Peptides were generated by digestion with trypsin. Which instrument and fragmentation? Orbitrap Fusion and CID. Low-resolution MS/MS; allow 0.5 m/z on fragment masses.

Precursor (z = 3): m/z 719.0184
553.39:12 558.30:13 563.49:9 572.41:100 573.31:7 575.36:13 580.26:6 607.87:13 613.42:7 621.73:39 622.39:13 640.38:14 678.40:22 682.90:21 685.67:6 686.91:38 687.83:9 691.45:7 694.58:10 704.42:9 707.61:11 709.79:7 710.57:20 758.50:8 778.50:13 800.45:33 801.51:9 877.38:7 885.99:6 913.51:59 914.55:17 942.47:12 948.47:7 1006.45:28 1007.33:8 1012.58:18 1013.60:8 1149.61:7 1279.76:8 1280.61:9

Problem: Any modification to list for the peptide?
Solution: Yes. Reportable: a TMT 6/10/11-plex tag on the N-terminus, carbamidomethylation on C2, carbamidomethylation on C3 and carbamidomethylation on C11.

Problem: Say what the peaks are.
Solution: 553.39 y_5; 640.38 y_6 +S; 800.45 y_7 +C[+57.0215]; 913.51 y_8 +L; 1012.58 y_9 +V; 1149.61 y_10 +H; 575.36 y_10(2+); 877.38 b_6; 1006.45 b_7 +E; 572.41 b_8(2+) +H; 621.73 b_9(2+) +V; 678.40 b_10(2+) +L; 758.50 b_11(2+) +C[+57.0215]; 942.47 b_15(2+); 563.49 b_8-H2O(2+); 801.51 y_7 M+1; 914.55 y_8 M+1; 1007.33 b_7 M+1; 1013.60 y_9 M+1

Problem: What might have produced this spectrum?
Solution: [+229.1629]-GC[+57.0215]C[+57.0215]GNVEHVLC[+57.0215]SPLAPR (confidence 0.99)

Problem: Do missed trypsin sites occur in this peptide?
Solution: Count: 0.

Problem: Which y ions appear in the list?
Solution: y5, y6, y7, y8, y9 and y10.